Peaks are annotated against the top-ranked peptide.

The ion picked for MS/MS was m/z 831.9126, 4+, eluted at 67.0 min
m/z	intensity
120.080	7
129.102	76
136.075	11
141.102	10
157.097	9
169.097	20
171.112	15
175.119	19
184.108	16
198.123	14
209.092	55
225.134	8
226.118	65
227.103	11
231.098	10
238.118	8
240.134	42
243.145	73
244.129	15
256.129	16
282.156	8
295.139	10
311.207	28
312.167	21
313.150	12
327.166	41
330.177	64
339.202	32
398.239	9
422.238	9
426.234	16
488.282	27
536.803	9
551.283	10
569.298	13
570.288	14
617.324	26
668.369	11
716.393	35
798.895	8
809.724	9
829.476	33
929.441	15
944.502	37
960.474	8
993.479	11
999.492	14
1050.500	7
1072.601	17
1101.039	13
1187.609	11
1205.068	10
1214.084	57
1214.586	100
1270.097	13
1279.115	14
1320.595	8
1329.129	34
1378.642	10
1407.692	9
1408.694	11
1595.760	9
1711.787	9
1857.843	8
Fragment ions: 175.12 is y1; 488.28 is y4; 617.32 is y5; 716.39 is y6; 829.48 is y7; 944.50 is y8; 1072.60 is y9; 536.80 is y9++; 1187.61 is y10; 1407.69 is y12; 929.44 is y16++; 993.48 is y17++; 1050.50 is y18++; 1101.04 is y19++; 1214.08 is y21++; 809.72 is y21+++; 1329.13 is y23++; 243.15 is b2; 330.18 is b3; 569.30 is b6; 668.37 is b7; 1205.07 is y21-H2O++; 1270.10 is y22-NH3++; 225.13 is b2-H2O; 226.12 is b2-NH3; 312.17 is b3-H2O; 313.15 is b3-NH3; 798.90 is b15-H2O++; 141.10 is internal-PA-CO; 169.10 is internal-PA; 171.11 is internal-AV; 209.09 is internal-EP-H2O; 227.10 is internal-EP; 231.10 is internal-TE; 238.12 is internal-SPA-H2O; 240.13 is internal-PAA; 244.13 is internal-DK; 256.13 is internal-SPA; 327.17 is internal-SPAA; 339.20 is internal-PAAV; 570.29 is internal-PETNK; 120.08 is F immonium; 136.08 is Y immonium; 1214.59 is y21++ M+1; 1408.69 is y12 M+1
Top candidate: NKSPAAVTEPETNKFDSTGYDKDLVEALER (prob. 0.99)
PTMs: none; Molecular formula: C143H226N38O53; Monoisotopic mass: 3323.6157 Da; Share of listed intensity explained: 79%; Bond coverage: 18 of 29; Protein: Katanin p60 ATPase-containing subunit A1 (KATNA1, O75449); Species: Homo sapiens

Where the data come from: The sample was obtained from Homo sapiens. Protein cleavage by trypsin. Frag. method: HCD.